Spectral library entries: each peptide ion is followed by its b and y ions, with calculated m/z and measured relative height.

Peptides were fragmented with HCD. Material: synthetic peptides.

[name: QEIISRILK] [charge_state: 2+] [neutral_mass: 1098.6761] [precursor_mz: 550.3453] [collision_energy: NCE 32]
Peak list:
	m/z: 147.113 Int.: 37 y1
	m/z: 258.108 Int.: 39 b2
	m/z: 260.197 Int.: 15 y2
	m/z: 365.253 Int.: 15 y6++
	m/z: 371.193 Int.: 17 b3
	m/z: 373.281 Int.: 5 y3
	m/z: 420.751 Int.: 5 b7++
	m/z: 421.795 Int.: 17 y7++
	m/z: 477.293 Int.: 34 b8++
	m/z: 529.382 Int.: 7 y4
	m/z: 616.414 Int.: 83 y5
	m/z: 727.410 Int.: 5 b6
	m/z: 729.498 Int.: 93 y6
	m/z: 840.494 Int.: 10 b7
	m/z: 842.582 Int.: 100 y7
	m/z: 953.578 Int.: 17 b8
	m/z: 971.625 Int.: 17 y8

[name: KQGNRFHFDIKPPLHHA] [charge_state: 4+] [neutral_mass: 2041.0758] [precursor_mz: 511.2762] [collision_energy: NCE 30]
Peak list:
	m/z: 227.114 Int.: 19 y2
	m/z: 287.658 Int.: 5 y5++
	m/z: 336.185 Int.: 86 y6++
	m/z: 364.173 Int.: 5 y3
	m/z: 400.232 Int.: 4 y7++
	m/z: 434.730 Int.: 7 b7++
	m/z: 456.774 Int.: 7 y8++
	m/z: 457.914 Int.: 7 b11+++
	m/z: 477.257 Int.: 4 y4
	m/z: 490.265 Int.: 25 b12+++
	m/z: 508.265 Int.: 9 b8++
	m/z: 560.311 Int.: 4 b14+++
	m/z: 565.778 Int.: 100 b9++
	m/z: 574.310 Int.: 33 y5
	m/z: 587.822 Int.: 4 y10++
	m/z: 595.981 Int.: 7 y15+++
	m/z: 605.997 Int.: 21 b15+++
	m/z: 622.320 Int.: 47 b10++
	m/z: 638.668 Int.: 16 y16+++
	m/z: 671.362 Int.: 81 y6
	m/z: 686.368 Int.: 26 b11++
	m/z: 868.454 Int.: 5 b7
	m/z: 1243.633 Int.: 4 b10

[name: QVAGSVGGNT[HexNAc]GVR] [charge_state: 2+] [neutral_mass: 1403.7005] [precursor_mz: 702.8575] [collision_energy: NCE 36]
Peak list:
	m/z: 175.119 Int.: 17 y1
	m/z: 228.134 Int.: 38 b2
	m/z: 274.187 Int.: 2 y2
	m/z: 299.171 Int.: 13 b3
	m/z: 331.209 Int.: 6 y3
	m/z: 356.193 Int.: 3 b4
	m/z: 443.225 Int.: 3 b5
	m/z: 635.336 Int.: 2 y4
	m/z: 749.379 Int.: 2 y5
	m/z: 806.400 Int.: 8 y6
	m/z: 863.422 Int.: 59 y7
	m/z: 962.490 Int.: 23 y8
	m/z: 1049.522 Int.: 15 y9
	m/z: 1106.544 Int.: 44 y10
	m/z: 1177.581 Int.: 100 y11
	m/z: 1276.649 Int.: 4 y12

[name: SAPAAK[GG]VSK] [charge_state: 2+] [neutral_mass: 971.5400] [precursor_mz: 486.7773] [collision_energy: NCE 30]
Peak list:
	m/z: 147.113 Int.: 2 y1
	m/z: 159.076 Int.: 5 b2
	m/z: 234.145 Int.: 2 y2
	m/z: 333.213 Int.: 1 y3
	m/z: 407.743 Int.: 100 y7++
	m/z: 443.261 Int.: 2 y8++
	m/z: 575.351 Int.: 2 y4
	m/z: 646.388 Int.: 8 y5
	m/z: 717.425 Int.: 9 y6
	m/z: 814.478 Int.: 14 y7

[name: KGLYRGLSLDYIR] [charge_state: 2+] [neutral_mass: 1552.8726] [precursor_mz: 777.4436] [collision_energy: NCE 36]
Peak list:
	m/z: 175.119 Int.: 65 y1
	m/z: 186.124 Int.: 2 b2
	m/z: 288.203 Int.: 4 y2
	m/z: 299.208 Int.: 4 b3
	m/z: 451.266 Int.: 100 y3
	m/z: 462.271 Int.: 8 b4
	m/z: 552.314 Int.: 21 b10++
	m/z: 618.372 Int.: 11 b5
	m/z: 628.343 Int.: 3 y10++
	m/z: 633.846 Int.: 11 b11++
	m/z: 675.394 Int.: 2 b6
	m/z: 679.377 Int.: 2 y5
	m/z: 690.388 Int.: 3 b12++
	m/z: 713.396 Int.: 4 y12++
	m/z: 766.409 Int.: 9 y6
	m/z: 879.493 Int.: 3 y7
	m/z: 936.515 Int.: 34 y8
	m/z: 988.594 Int.: 4 b9
	m/z: 1103.621 Int.: 88 b10
	m/z: 1266.684 Int.: 14 b11
	m/z: 1379.768 Int.: 7 b12

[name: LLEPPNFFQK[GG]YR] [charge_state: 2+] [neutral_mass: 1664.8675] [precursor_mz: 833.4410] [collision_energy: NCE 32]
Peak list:
	m/z: 175.119 Int.: 3 y1
	m/z: 227.175 Int.: 9 b2
	m/z: 338.182 Int.: 3 y2
	m/z: 356.218 Int.: 1 b3
	m/z: 580.320 Int.: 4 y3
	m/z: 607.309 Int.: 17 y8++
	m/z: 655.836 Int.: 100 y9++
	m/z: 708.379 Int.: 6 y4
	m/z: 855.447 Int.: 10 y5
	m/z: 1002.516 Int.: 6 y6
	m/z: 1116.558 Int.: 7 y7
	m/z: 1213.611 Int.: 20 y8
	m/z: 1310.664 Int.: 25 y9
	m/z: 1439.707 Int.: 4 y10

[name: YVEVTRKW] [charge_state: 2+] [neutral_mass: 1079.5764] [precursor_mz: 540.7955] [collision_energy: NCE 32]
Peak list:
	m/z: 205.097 Int.: 2 y1
	m/z: 263.139 Int.: 20 b2
	m/z: 333.192 Int.: 2 y2
	m/z: 345.208 Int.: 2 y5++
	m/z: 392.182 Int.: 7 b3
	m/z: 409.730 Int.: 7 y6++
	m/z: 459.264 Int.: 14 y7++
	m/z: 489.293 Int.: 2 y3
	m/z: 590.341 Int.: 18 y4
	m/z: 689.409 Int.: 28 y5
	m/z: 818.452 Int.: 100 y6
	m/z: 876.494 Int.: 3 b7
	m/z: 917.520 Int.: 13 y7

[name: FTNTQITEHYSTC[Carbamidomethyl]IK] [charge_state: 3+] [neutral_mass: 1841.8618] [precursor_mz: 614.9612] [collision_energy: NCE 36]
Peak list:
	m/z: 147.113 Int.: 92 y1
	m/z: 249.123 Int.: 56 b2
	m/z: 260.197 Int.: 33 y2
	m/z: 420.228 Int.: 32 y3
	m/z: 454.718 Int.: 45 y7++
	m/z: 464.214 Int.: 4 b4
	m/z: 519.240 Int.: 9 y8++
	m/z: 521.275 Int.: 34 y4
	m/z: 569.763 Int.: 37 y9++
	m/z: 592.273 Int.: 10 b5
	m/z: 608.307 Int.: 85 y5
	m/z: 626.306 Int.: 28 y10++
	m/z: 690.335 Int.: 8 y11++
	m/z: 712.328 Int.: 5 b12++
	m/z: 740.859 Int.: 18 y12++
	m/z: 771.371 Int.: 100 y6
	m/z: 797.880 Int.: 9 y13++
	m/z: 848.404 Int.: 5 y14++
	m/z: 908.429 Int.: 75 y7
	m/z: 1037.472 Int.: 32 y8
	m/z: 1138.520 Int.: 92 y9
	m/z: 1251.604 Int.: 39 y10
	m/z: 1379.662 Int.: 6 y11

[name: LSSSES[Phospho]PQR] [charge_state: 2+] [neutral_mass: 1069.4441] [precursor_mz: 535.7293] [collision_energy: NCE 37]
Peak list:
	m/z: 175.119 Int.: 35 y1
	m/z: 201.123 Int.: 37 b2
	m/z: 303.178 Int.: 5 y2
	m/z: 392.155 Int.: 6 y6++
	m/z: 400.230 Int.: 100 y3
	m/z: 567.229 Int.: 17 y4
	m/z: 696.271 Int.: 6 y5
	m/z: 783.303 Int.: 23 y6
	m/z: 870.335 Int.: 41 y7
	m/z: 957.367 Int.: 40 y8

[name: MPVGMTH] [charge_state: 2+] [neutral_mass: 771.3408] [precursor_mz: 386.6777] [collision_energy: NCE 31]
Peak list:
	m/z: 156.077 Int.: 100 y1
	m/z: 229.101 Int.: 5 b2
	m/z: 257.124 Int.: 60 y2
	m/z: 321.157 Int.: 42 y6++
	m/z: 328.169 Int.: 8 b3
	m/z: 385.190 Int.: 10 b4
	m/z: 388.165 Int.: 9 y3
	m/z: 445.186 Int.: 78 y4
	m/z: 544.255 Int.: 47 y5
	m/z: 641.308 Int.: 29 y6